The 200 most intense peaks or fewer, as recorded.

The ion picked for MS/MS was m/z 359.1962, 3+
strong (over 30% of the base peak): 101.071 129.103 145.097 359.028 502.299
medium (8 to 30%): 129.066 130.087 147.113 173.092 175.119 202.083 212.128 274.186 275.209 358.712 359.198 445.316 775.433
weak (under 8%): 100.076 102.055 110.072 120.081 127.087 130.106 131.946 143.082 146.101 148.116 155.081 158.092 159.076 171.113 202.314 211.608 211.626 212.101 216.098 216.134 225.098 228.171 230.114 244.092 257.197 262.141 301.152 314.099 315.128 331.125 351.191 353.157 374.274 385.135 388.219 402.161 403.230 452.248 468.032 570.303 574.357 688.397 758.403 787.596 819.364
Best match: TAGASNEAVKK
Est. probability: 99%
Modified residues: none
Chemical formula: C44H78N14O17
Calculated mass: 1074.5669 Da
Matched intensity: 73%
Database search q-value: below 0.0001
Protein's organism: Bacillus subtilis
Neutral mass: 1074.567 Da
Fragment matches: 101.071 = AG-CO internal | 102.055 = imm. E | 129.066 = AG internal | 129.103 = y1-H2O | 130.087 = y1-NH3 | 130.106 = y1-H2O isotope | 145.097 = a2 | 146.101 = a2 isotope | 147.113 = y1 | 148.116 = y1 isotope | 155.081 = b2-H2O | 159.076 = AS internal | 171.113 = AV internal | 173.092 = b2 | 202.083 = SN internal | 212.101 = b3-H2O | 216.098 = GAS internal | 228.171 = VK internal | 230.114 = b3 | 244.092 = NE internal | 257.197 = y2-H2O | 275.209 = y2 | 301.152 = b4 | 315.128 = NEA internal | 331.125 = SNE internal | 359.198 = precursor^3+ | 374.274 = y3 | 388.219 = y7^2+ | 402.161 = ASNE internal | 445.316 = y4 | 452.248 = y9^2+ | 574.357 = y5 | 688.397 = y6 | 758.403 = y7-NH3 | 775.433 = y7

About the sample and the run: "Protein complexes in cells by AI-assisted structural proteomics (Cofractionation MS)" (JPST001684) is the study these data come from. The sample is from Bacillus subtilis subsp. subtilis str. 168. The sample: strain: 168. The proteins were cleaved with trypsin. Data were collected on Q Exactive.